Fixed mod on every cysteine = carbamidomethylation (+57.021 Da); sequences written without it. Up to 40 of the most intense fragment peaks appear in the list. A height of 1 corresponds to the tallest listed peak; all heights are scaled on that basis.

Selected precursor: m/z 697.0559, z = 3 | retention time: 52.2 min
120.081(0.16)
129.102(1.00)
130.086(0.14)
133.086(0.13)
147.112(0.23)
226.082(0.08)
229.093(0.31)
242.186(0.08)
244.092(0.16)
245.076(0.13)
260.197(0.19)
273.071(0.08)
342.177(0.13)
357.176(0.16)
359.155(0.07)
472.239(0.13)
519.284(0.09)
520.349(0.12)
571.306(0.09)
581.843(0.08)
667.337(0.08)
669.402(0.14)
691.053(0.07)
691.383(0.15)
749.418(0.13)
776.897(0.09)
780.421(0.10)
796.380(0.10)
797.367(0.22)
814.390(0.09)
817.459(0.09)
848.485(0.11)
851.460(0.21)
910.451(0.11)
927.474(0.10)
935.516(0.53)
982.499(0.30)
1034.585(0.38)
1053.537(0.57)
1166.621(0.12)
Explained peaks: immonium F = 120.081 | y1-H2O = 129.102 | y1-NH3 = 130.086 | y1 = 147.112 | b2-H2O = 226.082 | y2-H2O = 242.186 | b2 = 244.092 | y2 = 260.197 | b3 = 357.176 | internal-KDD = 359.155 | internal-KDDI = 472.239 | b9-H2O 2+ = 519.284 | y4 = 520.349 | y10 2+ = 581.843 | prec-H2O 3+ = 691.053 | prec-NH3 3+ = 691.383 | y6 = 749.418 | b14-NH3 2+ = 776.897 | b7-H2O = 796.380 | b7-NH3 = 797.367 | b7 = 814.390 | y14 2+ = 817.459 | y7 = 848.485 | b8-NH3 = 910.451 | b8 = 927.474 | y8 = 935.516 | y9 = 1034.585
Rank 1: QDLVKDDIKVSVNDFIIK
Estimated probability: 99%
Close rivals: none found
PTMs: none | Precursor error: -0.4 ppm | Explained intensity: 67% | Cleavages seen: 12 of 17 | Measured neutral mass: 2088.146 Da | Order not fixed by the main ion series: Q1-D2, K5-D7, N13-D14, F15-I16

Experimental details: This one is from Homo sapiens. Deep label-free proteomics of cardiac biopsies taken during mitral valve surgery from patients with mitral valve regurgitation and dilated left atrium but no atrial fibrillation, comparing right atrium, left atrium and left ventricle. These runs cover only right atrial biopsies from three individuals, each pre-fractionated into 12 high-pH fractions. The sample: material: right atrium biopsy; clinical group: mitral valve regurgitation; fraction: 11. The protease here was trypsin. Instrument: Q Exactive, HCD.